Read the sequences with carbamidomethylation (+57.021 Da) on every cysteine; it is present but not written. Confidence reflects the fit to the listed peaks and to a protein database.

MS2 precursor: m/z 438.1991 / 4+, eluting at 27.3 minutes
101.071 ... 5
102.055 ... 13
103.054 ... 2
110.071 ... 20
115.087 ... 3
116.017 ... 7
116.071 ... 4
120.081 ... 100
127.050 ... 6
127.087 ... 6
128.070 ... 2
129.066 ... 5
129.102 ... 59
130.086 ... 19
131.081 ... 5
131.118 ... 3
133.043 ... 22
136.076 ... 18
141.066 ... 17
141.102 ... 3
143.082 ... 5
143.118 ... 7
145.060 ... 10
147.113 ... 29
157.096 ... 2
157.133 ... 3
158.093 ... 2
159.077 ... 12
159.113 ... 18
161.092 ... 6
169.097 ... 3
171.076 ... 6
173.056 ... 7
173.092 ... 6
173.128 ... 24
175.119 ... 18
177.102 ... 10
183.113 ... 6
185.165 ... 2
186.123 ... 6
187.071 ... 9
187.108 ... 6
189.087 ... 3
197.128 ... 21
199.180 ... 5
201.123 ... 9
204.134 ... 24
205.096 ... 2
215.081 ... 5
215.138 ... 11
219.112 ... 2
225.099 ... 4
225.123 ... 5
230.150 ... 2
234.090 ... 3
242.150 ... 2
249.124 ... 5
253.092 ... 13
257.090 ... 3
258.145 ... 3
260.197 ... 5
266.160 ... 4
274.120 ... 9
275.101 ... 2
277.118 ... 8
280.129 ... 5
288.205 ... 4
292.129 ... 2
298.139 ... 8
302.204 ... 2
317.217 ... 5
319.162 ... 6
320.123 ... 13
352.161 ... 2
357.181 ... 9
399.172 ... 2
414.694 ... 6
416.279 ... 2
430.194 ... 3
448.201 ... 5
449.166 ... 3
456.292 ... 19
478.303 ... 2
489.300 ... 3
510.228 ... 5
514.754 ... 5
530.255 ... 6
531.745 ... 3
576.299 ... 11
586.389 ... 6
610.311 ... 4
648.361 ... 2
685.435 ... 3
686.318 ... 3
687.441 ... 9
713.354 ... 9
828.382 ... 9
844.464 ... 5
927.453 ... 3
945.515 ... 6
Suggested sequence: DGFEICTVDHKEDGK
Posterior probability: 0.99
Modifications: only the fixed ones; Explained intensity: 47%; Bonds covered: 12 of 14; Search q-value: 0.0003; Protein's organism: Phaeodactylum tricornutum; Order taken from the database: D1-G2, I5-C6
What each peak is: 147.113 y1, 204.134 y2, 319.162 y3, 448.201 y4, 576.299 y5, 713.354 y6, 357.181 y6^2+, 828.382 y7, 414.694 y7^2+, 927.453 y8, 514.754 y9^2+, 173.056 b2, 320.123 b3, 449.166 b4, 129.102 y1-H2O, 130.086 y1-NH3, 186.123 y2-H2O, 187.108 y2-NH3, 430.194 y4-H2O, 145.060 a2, 292.129 a3, 352.161 int. VDH, 510.228 int. DHKE, 102.055 imm E, 110.071 imm H, 120.081 imm F, 133.043 imm C(cam)

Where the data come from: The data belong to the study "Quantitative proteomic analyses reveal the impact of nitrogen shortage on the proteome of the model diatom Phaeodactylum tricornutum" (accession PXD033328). This one is from Phaeodactylum tricornutum. Recorded for this sample: strain: Pt1 CCMP2561; material: cells; time: 7 days. Protease: trypsin. Instrument and fragmentation method: Q Exactive HF, HCD.